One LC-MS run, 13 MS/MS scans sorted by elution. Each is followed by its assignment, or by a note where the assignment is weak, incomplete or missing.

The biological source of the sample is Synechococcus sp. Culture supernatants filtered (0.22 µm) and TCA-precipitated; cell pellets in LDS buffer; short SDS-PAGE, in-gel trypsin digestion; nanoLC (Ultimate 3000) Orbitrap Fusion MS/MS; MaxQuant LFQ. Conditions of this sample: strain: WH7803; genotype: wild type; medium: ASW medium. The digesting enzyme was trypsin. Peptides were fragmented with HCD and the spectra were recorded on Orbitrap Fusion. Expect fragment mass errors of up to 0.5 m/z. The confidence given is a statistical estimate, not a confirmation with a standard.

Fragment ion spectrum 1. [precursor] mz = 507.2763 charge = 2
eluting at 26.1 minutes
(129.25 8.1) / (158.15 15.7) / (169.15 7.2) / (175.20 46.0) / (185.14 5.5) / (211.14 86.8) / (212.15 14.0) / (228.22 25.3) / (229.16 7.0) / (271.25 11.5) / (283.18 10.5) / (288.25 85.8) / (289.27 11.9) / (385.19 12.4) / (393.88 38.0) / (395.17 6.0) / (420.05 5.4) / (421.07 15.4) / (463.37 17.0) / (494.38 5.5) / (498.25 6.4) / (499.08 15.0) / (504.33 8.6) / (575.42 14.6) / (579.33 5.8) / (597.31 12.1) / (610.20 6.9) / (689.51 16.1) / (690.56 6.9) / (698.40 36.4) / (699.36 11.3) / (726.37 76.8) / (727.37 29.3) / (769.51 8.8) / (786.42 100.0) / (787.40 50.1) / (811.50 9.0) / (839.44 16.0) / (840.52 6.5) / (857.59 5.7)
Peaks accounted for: 786.42: y7; 211.14: b2-NH3; 288.25: y2; 726.37: b7; 787.40: y7 13C; 175.20: y1; 393.88: y7++; 727.37: b7 13C; 228.22: b2; 689.51: y6; 839.44: b8; 158.15: y1-NH3; 575.42: y5; 597.31: b6; 271.25: y2-NH3; 811.50: a8; 769.51: y7-NH3; 504.33: y4; 690.56: y6 13C; 840.52: b8 13C; 498.25: precursor-H2O++; 579.33: b6-H2O
Candidate: ARPNASELR
P(correct): 95%
PTMs: none | Elemental formula: C41H72N16O14 | Precursor error: -3.3 ppm | Bonds covered: 7 of 8 | Order taken from the database: A1-R2

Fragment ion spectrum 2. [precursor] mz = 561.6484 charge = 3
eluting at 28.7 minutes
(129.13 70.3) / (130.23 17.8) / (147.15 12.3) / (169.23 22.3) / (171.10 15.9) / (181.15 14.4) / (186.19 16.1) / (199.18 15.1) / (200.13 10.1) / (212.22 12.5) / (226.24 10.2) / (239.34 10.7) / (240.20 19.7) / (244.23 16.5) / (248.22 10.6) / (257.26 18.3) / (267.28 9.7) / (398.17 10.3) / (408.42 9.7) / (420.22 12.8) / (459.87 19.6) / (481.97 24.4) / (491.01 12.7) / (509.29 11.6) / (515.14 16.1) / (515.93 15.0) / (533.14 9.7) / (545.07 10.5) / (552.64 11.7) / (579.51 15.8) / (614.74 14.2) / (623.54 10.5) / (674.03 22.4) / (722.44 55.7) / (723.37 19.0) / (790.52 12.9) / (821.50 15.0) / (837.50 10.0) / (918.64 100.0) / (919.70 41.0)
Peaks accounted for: 918.64: y8; 129.13: y1-H2O; 722.44: y6 or y13++; 919.70: y8 13C; 674.03: y12++; 240.20: b2; 459.87: y8++; 244.23: y2; 821.50: y7; 420.22: b4-H2O; 212.22: a2; 147.15: y1; 509.29: b5; 623.54: y11++; 226.24: y2-H2O
Candidate: (-17.03)-QQPTAQQPVPRPKPK
P(correct): 99%
PTMs: cyclisation to pyroglutamate on the N-terminus | Elemental formula: C75H123N23O21 | Precursor error: -1.8 ppm | Bonds covered: 8 of 14 | Order taken from the database: Q1-Q2, V9-K13

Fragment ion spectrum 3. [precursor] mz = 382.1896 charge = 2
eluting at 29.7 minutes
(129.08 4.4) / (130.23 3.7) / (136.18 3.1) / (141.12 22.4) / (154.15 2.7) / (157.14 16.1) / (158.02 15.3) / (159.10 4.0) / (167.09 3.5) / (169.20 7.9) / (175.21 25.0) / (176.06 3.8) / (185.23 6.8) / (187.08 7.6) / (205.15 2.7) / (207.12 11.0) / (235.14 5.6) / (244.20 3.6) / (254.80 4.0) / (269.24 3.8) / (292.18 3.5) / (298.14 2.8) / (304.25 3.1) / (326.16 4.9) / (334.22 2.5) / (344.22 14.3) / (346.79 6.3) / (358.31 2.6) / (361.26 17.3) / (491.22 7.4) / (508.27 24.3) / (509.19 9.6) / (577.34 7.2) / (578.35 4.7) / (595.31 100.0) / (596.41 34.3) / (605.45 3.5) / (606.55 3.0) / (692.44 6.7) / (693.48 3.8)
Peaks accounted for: 595.31: y5; 596.41: y5 13C; 175.21: y1; 508.27: y4; 141.12: a2; 361.26: y3; 157.14: y1-H2O; 344.22: y3-NH3; 509.19: y4 13C; 169.20: b2; 491.22: y4-NH3; 577.34: y5-H2O; 692.44: y6; 346.79: y6++; 254.80: y4++; 693.48: y6 13C; 304.25: y2
Candidate: APSFGER
P(correct): 90%
PTMs: none | Elemental formula: C33H50N10O11 | Precursor error: -1.8 ppm | Bonds covered: 6 of 6 | Order taken from the database: none

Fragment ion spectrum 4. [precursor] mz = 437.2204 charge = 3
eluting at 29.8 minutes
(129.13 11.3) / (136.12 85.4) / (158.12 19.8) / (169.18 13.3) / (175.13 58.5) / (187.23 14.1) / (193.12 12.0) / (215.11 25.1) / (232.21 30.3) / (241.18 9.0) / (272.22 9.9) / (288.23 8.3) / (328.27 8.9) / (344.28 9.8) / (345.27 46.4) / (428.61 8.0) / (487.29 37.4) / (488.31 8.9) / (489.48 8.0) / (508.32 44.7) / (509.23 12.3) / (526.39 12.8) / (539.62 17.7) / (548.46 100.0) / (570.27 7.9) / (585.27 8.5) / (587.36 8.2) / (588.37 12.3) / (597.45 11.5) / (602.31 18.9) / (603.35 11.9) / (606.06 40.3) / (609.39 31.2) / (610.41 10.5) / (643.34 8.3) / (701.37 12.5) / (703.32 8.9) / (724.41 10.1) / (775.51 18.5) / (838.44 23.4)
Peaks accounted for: 548.46: y9++; 136.12: immonium Y; 175.13: y1; 345.27: y3; 508.32: y4; 606.06: y10++; 609.39: y5; 232.21: y2; 215.11: b2; 838.44: y7; 158.12: y1-NH3; 187.23: a2; 701.37: b6; 509.23: y4 13C; 610.41: y5 13C; 724.41: y6; 328.27: y3-NH3; 288.23: a3
Candidate: VDTRNDTYLGR
P(correct): 99%
PTMs: none | Elemental formula: C54H88N18O20 | Precursor error: -2.2 ppm | Bonds covered: 9 of 10 | Order taken from the database: T3-R4

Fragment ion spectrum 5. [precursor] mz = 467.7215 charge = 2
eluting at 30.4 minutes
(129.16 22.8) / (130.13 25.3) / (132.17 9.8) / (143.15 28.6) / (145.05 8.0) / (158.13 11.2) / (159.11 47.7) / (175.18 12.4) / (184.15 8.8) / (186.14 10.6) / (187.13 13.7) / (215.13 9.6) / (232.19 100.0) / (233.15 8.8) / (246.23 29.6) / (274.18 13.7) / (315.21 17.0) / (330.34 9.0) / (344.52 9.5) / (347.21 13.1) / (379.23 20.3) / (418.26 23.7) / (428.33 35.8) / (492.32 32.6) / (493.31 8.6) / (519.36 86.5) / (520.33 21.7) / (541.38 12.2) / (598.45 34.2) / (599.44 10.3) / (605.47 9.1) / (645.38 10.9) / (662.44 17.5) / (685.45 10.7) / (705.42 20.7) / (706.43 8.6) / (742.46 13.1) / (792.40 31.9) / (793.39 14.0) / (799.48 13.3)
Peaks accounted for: none made
Candidate: unassigned

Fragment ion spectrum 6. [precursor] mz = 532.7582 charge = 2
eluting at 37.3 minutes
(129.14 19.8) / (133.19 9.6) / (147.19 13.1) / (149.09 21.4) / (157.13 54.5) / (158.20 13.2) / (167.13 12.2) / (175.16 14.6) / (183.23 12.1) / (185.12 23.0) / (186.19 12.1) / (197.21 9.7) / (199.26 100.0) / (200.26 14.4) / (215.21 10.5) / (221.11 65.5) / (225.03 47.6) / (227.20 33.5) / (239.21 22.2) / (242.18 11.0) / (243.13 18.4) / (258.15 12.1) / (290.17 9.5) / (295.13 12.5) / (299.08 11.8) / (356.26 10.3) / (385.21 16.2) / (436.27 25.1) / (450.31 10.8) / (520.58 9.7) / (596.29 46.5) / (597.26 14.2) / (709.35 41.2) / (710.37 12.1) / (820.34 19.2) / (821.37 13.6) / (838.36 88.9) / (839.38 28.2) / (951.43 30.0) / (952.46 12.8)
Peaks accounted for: 199.26: a2; 838.36: y6; 596.29: y4; 709.35: y5; 227.20: b2; 951.43: y7; 839.38: y6 13C; 436.27: y3; 129.14: y1-H2O; 820.34: y6-H2O; 597.26: y4 13C; 147.19: y1; 952.46: y7 13C; 258.15: y2-H2O; 710.37: y5 13C; 356.26: b3
Candidate: LLELC(+57.02)C(+57.02)EK
P(correct): 95%
PTMs: carbamidomethylation on C5 and carbamidomethylation on C6 | Elemental formula: C44H77N11O15S2 | Precursor error: -2.2 ppm | Bonds covered: 6 of 7 | Order taken from the database: C6-E7

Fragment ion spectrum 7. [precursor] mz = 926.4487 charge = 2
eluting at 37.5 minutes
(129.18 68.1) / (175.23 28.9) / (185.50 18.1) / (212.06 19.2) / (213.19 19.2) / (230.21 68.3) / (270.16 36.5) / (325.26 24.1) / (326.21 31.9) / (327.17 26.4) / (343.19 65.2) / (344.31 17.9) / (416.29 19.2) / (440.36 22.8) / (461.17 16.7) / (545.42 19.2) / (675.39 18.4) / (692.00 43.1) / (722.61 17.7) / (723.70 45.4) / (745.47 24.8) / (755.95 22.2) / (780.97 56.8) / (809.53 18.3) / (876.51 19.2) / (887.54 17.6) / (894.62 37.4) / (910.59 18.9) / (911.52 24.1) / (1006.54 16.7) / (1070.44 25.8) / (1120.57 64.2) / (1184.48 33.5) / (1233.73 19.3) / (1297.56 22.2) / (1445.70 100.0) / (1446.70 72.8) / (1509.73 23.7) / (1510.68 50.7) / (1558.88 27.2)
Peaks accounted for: 230.21: b2; 343.19: b3; 1184.48: y10; 326.21: b3-NH3; 175.23: y1; 1070.44: y9; 325.26: b3-H2O; 1509.73: y13; 440.36: b4; 1297.56: y11; 212.06: b2-H2O; 213.19: b2-NH3; 910.59: y8; 809.53: y7
Candidate: TKLPDLNC(+57.02)TSIESAM(+15.99)R
P(correct): 99%
PTMs: carbamidomethylation on C8 and oxidation on M15 | Elemental formula: C75H130N22O28S2 | Precursor error: -2.0 ppm | Bonds covered: 9 of 15 | Order taken from the database: T1-K2, S10-M15

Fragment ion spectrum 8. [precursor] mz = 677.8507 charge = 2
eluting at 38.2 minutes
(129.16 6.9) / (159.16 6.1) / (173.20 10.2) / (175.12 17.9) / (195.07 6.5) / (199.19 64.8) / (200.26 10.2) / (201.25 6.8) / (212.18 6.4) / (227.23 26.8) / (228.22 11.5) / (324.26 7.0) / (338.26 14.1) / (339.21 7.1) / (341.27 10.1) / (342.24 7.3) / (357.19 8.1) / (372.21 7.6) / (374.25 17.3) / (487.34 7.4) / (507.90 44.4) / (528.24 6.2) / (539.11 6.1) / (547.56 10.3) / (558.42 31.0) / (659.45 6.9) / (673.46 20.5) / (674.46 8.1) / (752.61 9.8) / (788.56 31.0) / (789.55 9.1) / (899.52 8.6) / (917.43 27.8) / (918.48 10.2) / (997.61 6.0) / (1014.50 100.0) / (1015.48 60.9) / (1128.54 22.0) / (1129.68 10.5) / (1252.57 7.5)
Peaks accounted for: 1014.50: y9; 199.19: a2; 1015.48: y9 13C; 507.90: y9++; 788.56: y7; 558.42: y5; 917.43: y8; 227.23: b2; 1128.54: y10; 673.46: y6; 175.12: y1; 374.25: y3; 1129.68: y10 13C; 918.48: y8 13C; 341.27: b3; 789.55: y7 13C; 899.52: y8-H2O; 357.19: y3-NH3; 674.46: y6 13C; 487.34: y4; 324.26: b3-NH3; 997.61: y9-NH3
Candidate: LLNPEDDAIQAR
P(correct): 99%
PTMs: none | Elemental formula: C57H95N17O21 | Precursor error: -1.5 ppm | Bonds covered: 9 of 11 | Order taken from the database: Q10-A11

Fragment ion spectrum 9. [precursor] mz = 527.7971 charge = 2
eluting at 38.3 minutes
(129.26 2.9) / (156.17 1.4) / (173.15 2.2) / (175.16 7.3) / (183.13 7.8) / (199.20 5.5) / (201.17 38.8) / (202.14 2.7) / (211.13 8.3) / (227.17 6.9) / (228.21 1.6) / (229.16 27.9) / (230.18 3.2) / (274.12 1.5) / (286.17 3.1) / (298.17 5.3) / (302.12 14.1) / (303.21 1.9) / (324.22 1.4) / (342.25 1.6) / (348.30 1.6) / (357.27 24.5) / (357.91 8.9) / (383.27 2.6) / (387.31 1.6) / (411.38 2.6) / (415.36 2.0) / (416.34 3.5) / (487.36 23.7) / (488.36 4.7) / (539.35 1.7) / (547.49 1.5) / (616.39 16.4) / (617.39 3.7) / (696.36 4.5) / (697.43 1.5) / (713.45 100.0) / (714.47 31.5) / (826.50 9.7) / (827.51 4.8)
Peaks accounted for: 713.45: y6; 201.17: a2; 714.47: y6 13C; 229.16: b2; 357.27: y6++; 487.36: y4; 616.39: y5; 826.50: y7; 211.13: b2-H2O; 175.16: y1; 827.51: y7 13C; 488.36: y4 13C; 696.36: y6-NH3; 617.39: y5 13C; 416.34: y3; 286.17: y2-NH3; 411.38: a4; 342.25: b3; 697.43: y6-NH3 13C; 324.22: b3-H2O
Candidate: EVIPEALQR
P(correct): 99%
PTMs: none | Elemental formula: C46H79N13O15 | Precursor error: -2.1 ppm | Bonds covered: 6 of 8 | Order taken from the database: E1-V2, L7-Q8

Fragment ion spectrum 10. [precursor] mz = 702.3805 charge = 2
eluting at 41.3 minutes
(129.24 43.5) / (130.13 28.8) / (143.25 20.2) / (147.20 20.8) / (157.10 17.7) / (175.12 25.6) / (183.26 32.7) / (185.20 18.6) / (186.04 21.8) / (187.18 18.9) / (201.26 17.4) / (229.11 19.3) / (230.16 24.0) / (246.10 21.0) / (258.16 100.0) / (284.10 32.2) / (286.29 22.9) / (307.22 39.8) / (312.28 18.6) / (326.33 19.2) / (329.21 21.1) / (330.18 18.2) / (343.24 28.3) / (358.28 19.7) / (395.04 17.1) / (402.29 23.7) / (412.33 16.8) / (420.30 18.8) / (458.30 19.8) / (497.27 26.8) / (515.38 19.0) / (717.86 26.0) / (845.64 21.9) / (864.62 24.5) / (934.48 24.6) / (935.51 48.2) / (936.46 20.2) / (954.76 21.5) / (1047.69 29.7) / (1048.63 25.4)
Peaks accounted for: 258.16: b3; 129.24: b2 or y1-H2O; 307.22: y2; 1047.69: y9; 934.48: y8; 230.16: a3; 402.29: y3-H2O; 329.21: a4; 147.20: y1; 515.38: y4-H2O; 420.30: y3
Candidate: AGEVIATTQILC(+57.02)K
P(correct): 90%
PTMs: carbamidomethylation on C12 | Elemental formula: C60H106N16O20S | Precursor error: -1.8 ppm | Bonds covered: 6 of 12 | Order taken from the database: A1-E3, A6-I10

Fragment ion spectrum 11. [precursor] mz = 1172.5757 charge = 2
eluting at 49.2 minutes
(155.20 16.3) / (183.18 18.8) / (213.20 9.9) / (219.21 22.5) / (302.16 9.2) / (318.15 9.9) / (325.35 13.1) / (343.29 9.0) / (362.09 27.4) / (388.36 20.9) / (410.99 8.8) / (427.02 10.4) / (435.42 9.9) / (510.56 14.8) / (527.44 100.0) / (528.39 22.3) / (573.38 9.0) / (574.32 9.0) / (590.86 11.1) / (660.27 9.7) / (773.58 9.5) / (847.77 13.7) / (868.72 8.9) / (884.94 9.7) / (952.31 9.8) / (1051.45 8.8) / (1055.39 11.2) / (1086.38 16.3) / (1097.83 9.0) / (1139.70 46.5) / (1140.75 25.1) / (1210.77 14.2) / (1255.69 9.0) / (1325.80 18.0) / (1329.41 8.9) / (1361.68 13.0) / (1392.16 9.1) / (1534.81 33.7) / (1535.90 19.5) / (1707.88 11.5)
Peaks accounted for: 527.44: y5; 1139.70: y11; 1534.81: y15; 362.09: b3; 1140.75: y11 13C; 219.21: a2; 528.39: y5 13C; 1535.90: y15 13C; 1210.77: y12
Candidate: M(+15.99)VDFETAPINAPLAESDPAIAR
P(correct): 60%
Not ruled out: none of these (prob. 40%)

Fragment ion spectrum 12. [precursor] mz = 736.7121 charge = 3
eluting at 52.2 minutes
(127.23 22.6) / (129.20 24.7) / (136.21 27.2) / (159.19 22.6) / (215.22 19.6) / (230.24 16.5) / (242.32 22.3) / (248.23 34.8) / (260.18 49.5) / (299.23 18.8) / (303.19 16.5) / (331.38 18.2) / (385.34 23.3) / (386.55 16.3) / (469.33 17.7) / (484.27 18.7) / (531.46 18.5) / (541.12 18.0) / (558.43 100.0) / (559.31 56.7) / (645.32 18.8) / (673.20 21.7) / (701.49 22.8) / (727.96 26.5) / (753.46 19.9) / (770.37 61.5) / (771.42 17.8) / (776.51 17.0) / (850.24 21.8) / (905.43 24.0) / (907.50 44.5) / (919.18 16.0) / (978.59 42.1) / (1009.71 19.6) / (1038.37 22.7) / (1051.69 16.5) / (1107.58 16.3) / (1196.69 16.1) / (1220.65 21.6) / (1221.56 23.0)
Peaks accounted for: 558.43: y5; 770.37: y7; 260.18: b3; 907.50: y8; 978.59: y9; 129.20: b2; 673.20: y6; 1220.65: y11; 753.46: y7-NH3; 331.38: b4; 771.42: y7 13C; 469.33: b6-H2O; 303.19: a4; 1107.58: y10
Candidate: AGMAVGLAGLFLEAHPDPSQAR
P(correct): 99%
PTMs: none | Elemental formula: C97H154N28O29S | Precursor error: -0.6 ppm | Bonds covered: 10 of 21 | Order taken from the database: A1-G2, V5-F11, P18-R22

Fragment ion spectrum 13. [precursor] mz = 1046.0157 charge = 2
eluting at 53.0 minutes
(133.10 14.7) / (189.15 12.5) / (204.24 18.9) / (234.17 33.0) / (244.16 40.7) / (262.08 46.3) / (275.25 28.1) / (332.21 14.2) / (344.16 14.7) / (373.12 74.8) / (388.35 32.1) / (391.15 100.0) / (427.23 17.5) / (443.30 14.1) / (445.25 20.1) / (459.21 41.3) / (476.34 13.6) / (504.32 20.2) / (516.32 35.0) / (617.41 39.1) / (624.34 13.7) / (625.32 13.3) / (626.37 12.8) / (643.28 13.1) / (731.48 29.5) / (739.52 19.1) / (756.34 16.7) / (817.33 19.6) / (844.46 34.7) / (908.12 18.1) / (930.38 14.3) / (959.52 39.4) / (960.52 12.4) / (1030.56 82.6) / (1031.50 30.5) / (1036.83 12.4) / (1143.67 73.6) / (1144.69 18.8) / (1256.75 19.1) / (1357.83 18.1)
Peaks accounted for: none made
Candidate: no confident match